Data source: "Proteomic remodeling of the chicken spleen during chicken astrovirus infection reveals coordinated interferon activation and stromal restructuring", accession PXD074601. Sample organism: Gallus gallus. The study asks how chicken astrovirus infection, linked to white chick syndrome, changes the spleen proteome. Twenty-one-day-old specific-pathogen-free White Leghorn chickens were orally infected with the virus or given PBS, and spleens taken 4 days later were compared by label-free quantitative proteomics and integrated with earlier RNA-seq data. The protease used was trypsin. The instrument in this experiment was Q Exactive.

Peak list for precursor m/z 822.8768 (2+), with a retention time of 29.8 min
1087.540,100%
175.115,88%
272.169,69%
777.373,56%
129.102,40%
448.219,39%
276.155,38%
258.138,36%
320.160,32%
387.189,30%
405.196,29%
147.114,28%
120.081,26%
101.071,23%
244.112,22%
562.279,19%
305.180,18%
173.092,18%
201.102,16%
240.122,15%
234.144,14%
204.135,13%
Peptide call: AEQDNPGGVGSAGAETGK
How sure: probable
Modifications: none | Molecular formula: C65H105N21O29 | Matched intensity: 41% | Backbone bonds with an ion: 6 of 17 | Precursor neutral mass: 1643.739 Da | Order taken from the database: A1-N5, P6-V9, G10-A12, G13-E15
Fragment matches: 1087.54 y13, 777.37 y9, 129.10 y1-18, 147.11 y1, 101.07 Q immonium, 562.28 y6, 305.18 y3, 173.09 a2, 204.14 y2